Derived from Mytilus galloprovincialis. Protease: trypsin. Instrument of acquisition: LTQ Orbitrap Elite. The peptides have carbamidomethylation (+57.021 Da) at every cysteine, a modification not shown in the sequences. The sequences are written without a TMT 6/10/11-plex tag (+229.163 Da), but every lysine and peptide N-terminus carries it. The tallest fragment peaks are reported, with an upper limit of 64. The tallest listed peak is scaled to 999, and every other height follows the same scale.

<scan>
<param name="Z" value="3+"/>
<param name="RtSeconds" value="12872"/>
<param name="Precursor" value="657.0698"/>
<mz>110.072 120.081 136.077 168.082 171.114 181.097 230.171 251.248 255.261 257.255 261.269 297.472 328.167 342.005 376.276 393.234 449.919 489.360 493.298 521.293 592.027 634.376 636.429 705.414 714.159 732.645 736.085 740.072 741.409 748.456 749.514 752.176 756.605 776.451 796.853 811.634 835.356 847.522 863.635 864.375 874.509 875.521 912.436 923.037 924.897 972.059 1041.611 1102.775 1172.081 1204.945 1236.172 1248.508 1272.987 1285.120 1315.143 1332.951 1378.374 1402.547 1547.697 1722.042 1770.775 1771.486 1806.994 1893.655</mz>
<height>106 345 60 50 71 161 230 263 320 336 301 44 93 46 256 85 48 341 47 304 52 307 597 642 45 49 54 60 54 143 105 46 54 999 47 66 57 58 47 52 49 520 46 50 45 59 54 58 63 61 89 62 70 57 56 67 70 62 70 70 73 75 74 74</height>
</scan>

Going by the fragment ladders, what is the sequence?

The precursor ion (m/z 657.0698, charge 3+) has a neutral mass of 1968.188 Da.

For the y series, read from the C-terminus and start from water plus a proton (19.018):
y1 376.276: +357.258 = K(+229.16)
y2 489.360: +113.084 = L/I
y3 636.429: +147.069 = F
y4 749.514: +113.085 = L/I
Final y -> MH+: 1219.68 = an unresolved gap

b ladder, read from the N-terminal end, beginning with a proton (1.007):
b1 393.234: +392.227 = Y with the terminal +229.16
b2 521.293: +128.059 = Q
b3 634.376: +113.083 = L/I
b4 705.414: +71.038 = A
b5 776.451: +71.037 = A
b6 875.521: +99.070 = V

Across the two ladders, b 875.521 to the complement of y 749.514: 345.17 = an unresolved gap

Result: YQLAAV<gap 345.17>LFLK, incomplete where a mass is shown. Each L may be isoleucine.

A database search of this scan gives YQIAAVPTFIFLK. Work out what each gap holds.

345.17 = PTF (calculated 345.169)
Its calculated mass is 1968.185 Da, and the precursor gives 1968.188.

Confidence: 0.99
Fragment assignments: 120.081 = Imm-F, 136.077 = Imm-Y, 171.114 = int AV, 230.171 = tag ion, 376.276 = y1, 393.234 = b1, 489.360 = y2, 493.298 = a2, 521.293 = b2, 634.376 = b3, 636.429 = y3, 705.414 = b4, 748.456 = a5, 749.514 = y4, 776.451 = b5, 847.522 = a6, 875.521 = b6